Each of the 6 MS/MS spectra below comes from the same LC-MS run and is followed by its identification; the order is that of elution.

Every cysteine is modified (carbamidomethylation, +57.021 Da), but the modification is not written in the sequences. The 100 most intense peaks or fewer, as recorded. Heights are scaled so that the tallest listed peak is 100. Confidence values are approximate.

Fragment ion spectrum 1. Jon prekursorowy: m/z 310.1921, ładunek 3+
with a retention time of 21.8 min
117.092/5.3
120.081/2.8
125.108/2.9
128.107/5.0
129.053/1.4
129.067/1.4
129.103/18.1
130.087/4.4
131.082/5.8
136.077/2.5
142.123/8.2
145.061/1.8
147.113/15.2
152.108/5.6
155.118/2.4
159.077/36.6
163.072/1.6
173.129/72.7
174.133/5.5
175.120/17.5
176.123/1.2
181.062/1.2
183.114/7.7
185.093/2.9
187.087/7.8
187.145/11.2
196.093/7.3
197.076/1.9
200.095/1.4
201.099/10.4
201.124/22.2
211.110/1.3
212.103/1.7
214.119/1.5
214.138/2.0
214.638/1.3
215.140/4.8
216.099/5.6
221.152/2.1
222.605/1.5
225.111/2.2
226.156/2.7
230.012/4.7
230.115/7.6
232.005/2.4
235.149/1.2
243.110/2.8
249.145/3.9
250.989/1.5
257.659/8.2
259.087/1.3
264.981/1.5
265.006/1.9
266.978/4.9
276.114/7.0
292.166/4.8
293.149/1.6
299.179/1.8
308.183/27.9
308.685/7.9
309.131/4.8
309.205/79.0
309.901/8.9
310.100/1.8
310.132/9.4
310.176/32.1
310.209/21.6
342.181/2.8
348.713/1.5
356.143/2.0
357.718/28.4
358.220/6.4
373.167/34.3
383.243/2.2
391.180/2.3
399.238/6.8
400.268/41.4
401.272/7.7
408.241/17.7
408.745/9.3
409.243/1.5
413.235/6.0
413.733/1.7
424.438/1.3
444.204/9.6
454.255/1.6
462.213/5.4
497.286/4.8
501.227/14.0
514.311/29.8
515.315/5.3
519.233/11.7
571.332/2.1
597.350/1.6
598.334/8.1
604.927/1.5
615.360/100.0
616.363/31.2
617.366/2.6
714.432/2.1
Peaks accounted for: 175.12 y1 +R | 400.27 y3 +PK | 514.31 y4 +N | 257.66 y4²⁺ | 615.36 y5 +T | 308.18 y5²⁺ | 714.43 y6 +V | 357.72 y6²⁺ | 408.24 y7²⁺ +T | 215.14 b2 +LT | 383.24 y3-NH3 | 497.29 y4-NH3 | 249.15 y4-NH3²⁺ | 597.35 y5-H2O | 598.33 y5-NH3 | 299.18 y5-H2O²⁺ | 348.71 y6-H2O²⁺ | 399.24 y7-H2O²⁺ | 187.15 a2 | 173.13 TV-CO internal | 183.11 TV-H2O internal | 201.12 TV internal | 212.10 NP internal | 216.10 TN internal | 226.16 PK internal | 174.13 TV-CO internal isotope | 176.12 y1 isotope | 308.69 y5²⁺ isotope | 358.22 y6²⁺ isotope | 401.27 y3 isotope | 408.75 y7²⁺ isotope | 409.24 y7²⁺ 2nd isotope | 515.32 y4 isotope | 616.36 y5 isotope | 617.37 y5 2nd isotope
Peptide: LTVTNPKR - 99%

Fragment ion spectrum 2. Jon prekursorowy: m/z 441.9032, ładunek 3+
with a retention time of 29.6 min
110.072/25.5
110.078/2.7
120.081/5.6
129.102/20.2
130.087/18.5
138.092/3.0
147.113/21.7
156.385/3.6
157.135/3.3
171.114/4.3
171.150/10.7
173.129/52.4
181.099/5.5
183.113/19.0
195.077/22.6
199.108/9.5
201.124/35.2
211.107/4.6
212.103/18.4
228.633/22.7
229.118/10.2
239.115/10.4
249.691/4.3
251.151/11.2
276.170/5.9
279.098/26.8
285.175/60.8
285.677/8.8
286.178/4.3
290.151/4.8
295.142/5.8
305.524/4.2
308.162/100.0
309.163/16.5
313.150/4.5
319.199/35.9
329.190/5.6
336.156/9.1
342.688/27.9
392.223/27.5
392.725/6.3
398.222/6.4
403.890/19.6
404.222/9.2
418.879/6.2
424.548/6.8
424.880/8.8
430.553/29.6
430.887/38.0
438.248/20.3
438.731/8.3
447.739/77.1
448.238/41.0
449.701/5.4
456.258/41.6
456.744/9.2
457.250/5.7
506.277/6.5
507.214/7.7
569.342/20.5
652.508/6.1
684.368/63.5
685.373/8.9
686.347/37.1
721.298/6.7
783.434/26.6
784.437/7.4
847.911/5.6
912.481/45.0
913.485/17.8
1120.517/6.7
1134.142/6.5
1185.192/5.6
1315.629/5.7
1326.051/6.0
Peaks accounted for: 147.11 y1 +K | 319.20 y3 +TA | 456.26 y4 +H | 228.63 y4²⁺ | 569.34 y5 +L | 285.18 y5²⁺ | 684.37 y6 +D | 342.69 y6²⁺ | 783.43 y7 +V | 392.22 y7²⁺ | 912.48 y8 +E | 456.74 y8²⁺ | 506.28 y9²⁺ +V | 403.89 y11³⁺ +PT | 212.10 b2 +NP | 313.15 b3 +T | 129.10 y1-H2O | 130.09 y1-NH3 | 201.12 y2-NH3 | 438.25 y4-H2O | 276.17 y5-H2O²⁺ | 447.74 y8-H2O²⁺ | 195.08 b2-NH3 | 295.14 b3-H2O | 171.11 PT-CO internal | 181.10 PT-H2O internal | 199.11 PT internal | 211.11 VE-H2O internal | 229.12 VE internal | 239.12 HT internal | 251.15 LH internal | 110.07 immonium H | 285.68 y5²⁺ isotope | 286.18 y5²⁺ 2nd isotope | 392.73 y7²⁺ isotope | 404.22 y11³⁺ isotope | 448.24 y8-H2O²⁺ isotope | 457.25 y8²⁺ isotope | 685.37 y6 isotope | 784.44 y7 isotope | 913.49 y8 isotope
Peptide: NPTVEVDLHTAK - 99%

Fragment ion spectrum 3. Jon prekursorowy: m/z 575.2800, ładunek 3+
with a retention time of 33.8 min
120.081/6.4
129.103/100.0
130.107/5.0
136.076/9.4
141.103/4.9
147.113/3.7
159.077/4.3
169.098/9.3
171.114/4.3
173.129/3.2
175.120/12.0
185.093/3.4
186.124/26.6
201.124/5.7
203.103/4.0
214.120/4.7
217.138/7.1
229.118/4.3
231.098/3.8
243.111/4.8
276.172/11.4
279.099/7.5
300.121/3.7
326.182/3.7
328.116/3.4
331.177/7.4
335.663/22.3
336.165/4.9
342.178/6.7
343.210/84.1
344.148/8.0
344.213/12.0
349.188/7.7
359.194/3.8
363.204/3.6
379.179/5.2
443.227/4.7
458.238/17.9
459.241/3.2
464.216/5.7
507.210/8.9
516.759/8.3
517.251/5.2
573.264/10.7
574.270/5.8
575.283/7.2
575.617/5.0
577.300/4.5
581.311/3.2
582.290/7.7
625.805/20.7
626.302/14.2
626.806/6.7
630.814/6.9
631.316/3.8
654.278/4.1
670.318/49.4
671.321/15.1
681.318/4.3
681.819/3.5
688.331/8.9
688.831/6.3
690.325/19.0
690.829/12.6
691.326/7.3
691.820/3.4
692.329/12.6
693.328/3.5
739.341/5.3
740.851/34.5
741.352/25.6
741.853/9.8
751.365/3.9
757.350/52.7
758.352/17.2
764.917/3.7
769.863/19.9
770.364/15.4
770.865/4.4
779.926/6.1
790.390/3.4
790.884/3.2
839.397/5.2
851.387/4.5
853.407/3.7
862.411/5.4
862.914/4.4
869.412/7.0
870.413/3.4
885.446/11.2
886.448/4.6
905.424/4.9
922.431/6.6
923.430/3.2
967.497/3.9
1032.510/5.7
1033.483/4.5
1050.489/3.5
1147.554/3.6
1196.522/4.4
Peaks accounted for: 175.12 y1 +R | 343.21 y3 +PA | 458.24 y4 +D | 573.26 y5 +D | 670.32 y6 +P | 335.66 y6²⁺ | 757.35 y7 +S | 379.18 y7²⁺ | 885.45 y8 +K | 443.23 y8²⁺ | 1032.51 y9 +F | 516.76 y9²⁺ | 630.81 y11²⁺ +LD | 688.33 y12²⁺ +D | 769.86 y13²⁺ +Y | 186.12 b2 +GK | 349.19 b3 +Y | 464.22 b4 +D | 577.30 b5 +L | 692.33 b6 +D | 839.40 b7 +F | 967.50 b8 +K | 326.18 y3-NH3 | 739.34 y7-H2O | 169.10 b2-NH3 | 331.18 b3-H2O | 575.28 p³⁺ | 185.09 SP internal | 201.12 DL-CO internal | 229.12 DL internal | 276.17 FK internal | 279.10 YD internal | 300.12 SPD internal | 328.12 PDD internal | 344.15 DLD internal | 363.20 FKS internal | 507.21 YDLD internal | 120.08 immonium F | 136.08 immonium Y | 336.17 y6²⁺ isotope | 344.21 y3 isotope | 459.24 y4 isotope | 574.27 y5 isotope | 575.62 p³⁺ isotope | 631.32 y11²⁺ isotope | 671.32 y6 isotope | 688.83 y12²⁺ isotope | 693.33 b6 isotope | 758.35 y7 isotope | 770.36 y13²⁺ isotope | 770.87 y13²⁺ 2nd isotope | 886.45 y8 isotope
Peptide: GKYDLDFKSPDDPAR - 90%

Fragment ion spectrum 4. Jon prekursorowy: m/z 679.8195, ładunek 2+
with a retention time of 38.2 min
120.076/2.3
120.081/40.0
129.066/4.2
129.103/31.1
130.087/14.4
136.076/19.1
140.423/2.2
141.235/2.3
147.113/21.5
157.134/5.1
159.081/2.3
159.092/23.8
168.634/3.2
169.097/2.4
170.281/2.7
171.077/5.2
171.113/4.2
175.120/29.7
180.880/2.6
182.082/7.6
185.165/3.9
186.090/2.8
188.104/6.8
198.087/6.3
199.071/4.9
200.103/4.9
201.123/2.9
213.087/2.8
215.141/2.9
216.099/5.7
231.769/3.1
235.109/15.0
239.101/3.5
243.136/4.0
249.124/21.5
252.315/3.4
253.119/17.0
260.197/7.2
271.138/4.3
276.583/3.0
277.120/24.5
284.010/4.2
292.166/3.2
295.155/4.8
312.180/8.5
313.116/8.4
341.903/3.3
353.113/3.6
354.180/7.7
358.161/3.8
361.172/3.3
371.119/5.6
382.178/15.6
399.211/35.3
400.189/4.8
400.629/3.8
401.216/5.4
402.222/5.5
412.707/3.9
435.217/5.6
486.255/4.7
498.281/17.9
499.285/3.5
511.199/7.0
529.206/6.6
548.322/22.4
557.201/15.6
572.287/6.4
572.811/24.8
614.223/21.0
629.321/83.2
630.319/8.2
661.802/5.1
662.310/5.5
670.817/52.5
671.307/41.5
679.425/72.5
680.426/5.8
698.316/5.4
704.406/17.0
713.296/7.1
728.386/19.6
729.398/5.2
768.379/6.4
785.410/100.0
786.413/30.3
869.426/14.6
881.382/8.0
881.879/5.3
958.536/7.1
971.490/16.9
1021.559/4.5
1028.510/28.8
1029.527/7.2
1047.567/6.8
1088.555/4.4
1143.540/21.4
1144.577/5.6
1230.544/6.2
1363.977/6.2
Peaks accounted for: 175.12 y1 +R | 312.18 y2 +H | 399.21 y3 +S | 498.28 y4 +V | 629.32 y5 +M | 728.39 y6 +V | 785.41 y7 +G | 971.49 y8 +W | 1028.51 y9 +G | 1143.54 y10 +N[+0.9840] | 216.10 b2 +QS | 295.16 y2-NH3 | 768.38 y7-NH3 | 198.09 b2-H2O | 199.07 b2-NH3 | 313.12 b3-H2O | 371.12 b4-NH3 | 557.20 b5-NH3 | 614.22 b6-NH3 | 713.30 b7-NH3 | 188.10 a2 | 670.82 p-H2O²⁺ | 671.31 p-NH3²⁺ | 159.09 immonium W | 499.29 y4 isotope | 630.32 y5 isotope | 786.41 y7 isotope
Peptide: QSN[+0.9840]GWGVMVSHR - 99%

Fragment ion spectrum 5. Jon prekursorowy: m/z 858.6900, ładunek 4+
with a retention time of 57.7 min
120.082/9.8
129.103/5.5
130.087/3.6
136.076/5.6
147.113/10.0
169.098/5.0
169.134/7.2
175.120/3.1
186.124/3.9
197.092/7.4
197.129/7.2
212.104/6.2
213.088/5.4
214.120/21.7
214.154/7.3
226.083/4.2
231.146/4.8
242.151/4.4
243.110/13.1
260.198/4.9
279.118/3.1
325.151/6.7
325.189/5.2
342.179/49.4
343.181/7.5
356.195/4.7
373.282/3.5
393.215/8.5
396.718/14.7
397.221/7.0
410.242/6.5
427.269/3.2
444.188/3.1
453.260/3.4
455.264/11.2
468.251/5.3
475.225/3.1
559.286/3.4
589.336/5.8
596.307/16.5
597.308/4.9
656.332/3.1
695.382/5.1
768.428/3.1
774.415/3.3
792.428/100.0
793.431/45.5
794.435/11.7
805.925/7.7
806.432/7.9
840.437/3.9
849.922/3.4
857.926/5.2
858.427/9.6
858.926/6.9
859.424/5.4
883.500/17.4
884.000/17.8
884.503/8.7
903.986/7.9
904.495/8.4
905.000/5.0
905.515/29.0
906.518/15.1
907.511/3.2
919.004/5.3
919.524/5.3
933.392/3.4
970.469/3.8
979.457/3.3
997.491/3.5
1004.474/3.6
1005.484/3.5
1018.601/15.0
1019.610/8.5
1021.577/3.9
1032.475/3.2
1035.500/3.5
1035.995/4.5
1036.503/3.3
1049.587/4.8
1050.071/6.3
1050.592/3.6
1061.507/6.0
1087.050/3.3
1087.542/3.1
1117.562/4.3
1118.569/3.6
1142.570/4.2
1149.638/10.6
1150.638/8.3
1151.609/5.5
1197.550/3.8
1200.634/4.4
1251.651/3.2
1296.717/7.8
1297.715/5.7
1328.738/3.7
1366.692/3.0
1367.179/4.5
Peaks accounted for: 147.11 y1 +K | 468.25 y4 +SSF | 596.31 y6 +GA | 695.38 y7 +V | 792.43 y8 +P | 396.72 y8²⁺ | 905.52 y9 +L | 453.26 y9²⁺ | 1018.60 y10 +I | 1149.64 y11 +M | 1296.72 y12 +F | 197.13 b2 +VP | 129.10 y1-H2O | 130.09 y1-NH3 | 774.42 y8-H2O | 169.13 a2 | 243.11 AGN internal | 325.19 PVGA internal | 342.18 INGG internal | 427.27 NKLA internal | 120.08 immonium F | 343.18 INGG internal isotope | 397.22 y8²⁺ isotope | 597.31 y6 isotope | 793.43 y8 isotope | 794.44 y8 2nd isotope | 906.52 y9 isotope | 1019.61 y10 isotope | 1150.64 y11 isotope | 1297.72 y12 isotope
Peptide: VPAFNVINGGSHAGNKLAMQEFMILPVGASSFK - 90%

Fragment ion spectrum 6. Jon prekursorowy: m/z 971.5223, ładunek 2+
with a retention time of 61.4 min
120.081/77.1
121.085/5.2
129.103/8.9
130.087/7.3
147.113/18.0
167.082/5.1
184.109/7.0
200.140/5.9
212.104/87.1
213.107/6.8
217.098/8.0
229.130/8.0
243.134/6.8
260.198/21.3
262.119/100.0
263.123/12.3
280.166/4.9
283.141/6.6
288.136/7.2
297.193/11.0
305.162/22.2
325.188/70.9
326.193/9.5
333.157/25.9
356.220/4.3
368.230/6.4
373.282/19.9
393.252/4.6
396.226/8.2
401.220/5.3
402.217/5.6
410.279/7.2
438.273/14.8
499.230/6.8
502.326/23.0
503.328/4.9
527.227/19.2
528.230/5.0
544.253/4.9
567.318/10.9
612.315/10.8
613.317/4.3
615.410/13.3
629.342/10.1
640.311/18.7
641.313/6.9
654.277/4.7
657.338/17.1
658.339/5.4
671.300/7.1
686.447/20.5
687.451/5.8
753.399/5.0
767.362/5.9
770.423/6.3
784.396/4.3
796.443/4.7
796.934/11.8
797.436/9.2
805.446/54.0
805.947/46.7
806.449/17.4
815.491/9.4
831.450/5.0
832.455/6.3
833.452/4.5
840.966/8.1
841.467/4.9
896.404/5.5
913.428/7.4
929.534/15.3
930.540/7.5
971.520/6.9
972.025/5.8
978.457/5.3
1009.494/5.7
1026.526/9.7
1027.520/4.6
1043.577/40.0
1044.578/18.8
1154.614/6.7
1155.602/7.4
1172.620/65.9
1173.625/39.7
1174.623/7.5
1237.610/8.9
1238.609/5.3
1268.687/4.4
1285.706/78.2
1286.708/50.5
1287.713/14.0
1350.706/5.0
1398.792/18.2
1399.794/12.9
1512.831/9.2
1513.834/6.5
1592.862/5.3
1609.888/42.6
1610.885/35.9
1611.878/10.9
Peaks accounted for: 147.11 y1 +K | 260.20 y2 +L | 373.28 y3 +L | 502.33 y4 +E | 615.41 y5 +L | 686.45 y6 +A | 815.49 y7 +E | 929.53 y8 +N | 1043.58 y9 +N | 1172.62 y10 +E | 1285.71 y11 +L | 1398.79 y12 +I | 1512.83 y13 +N | 1609.89 y14 +P | 805.45 y14²⁺ | 840.97 y15²⁺ +A | 262.12 b3 +GGF | 333.16 b4 +A | 544.25 b6 +PN | 657.34 b7 +I | 770.42 b8 +L | 129.10 y1-H2O | 130.09 y1-NH3 | 1154.61 y10-H2O | 1155.60 y10-NH3 | 1268.69 y11-NH3 | 1592.86 y14-NH3 | 796.44 y14-H2O²⁺ | 796.93 y14-NH3²⁺ | 832.46 y15-NH3²⁺ | 527.23 b6-NH3 | 640.31 b7-NH3 | 753.40 b8-NH3 | 305.16 a4 | 629.34 a7 | 971.52 p²⁺ | 184.11 PN-CO internal | 212.10 PN internal | 243.13 LE internal | 283.14 APN internal | 325.19 PNI internal | 356.22 ILE internal | 396.23 APNI internal | 438.27 PNIL internal | 567.32 PNILE internal | 120.08 immonium F | 121.09 immonium F isotope | 213.11 PN internal isotope | 263.12 b3 isotope | 326.19 PNI internal isotope | 503.33 y4 isotope | 528.23 b6-NH3 isotope | 641.31 b7-NH3 isotope | 658.34 b7 isotope | 687.45 y6 isotope | 797.44 y14-NH3²⁺ isotope | 805.95 y14²⁺ isotope | 806.45 y14²⁺ 2nd isotope | 841.47 y15²⁺ isotope | 930.54 y8 isotope | 972.03 p²⁺ isotope | 1044.58 y9 isotope | 1173.63 y10 isotope | 1174.62 y10 2nd isotope | 1286.71 y11 isotope | 1287.71 y11 2nd isotope | 1399.79 y12 isotope | 1513.83 y13 isotope | 1610.89 y14 isotope | 1611.88 y14 2nd isotope
Peptide: GGFAPNILENNEALELLK - 99%

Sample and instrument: The sample was prepared from Homo sapiens. For these spectra the fragmentation method was HCD.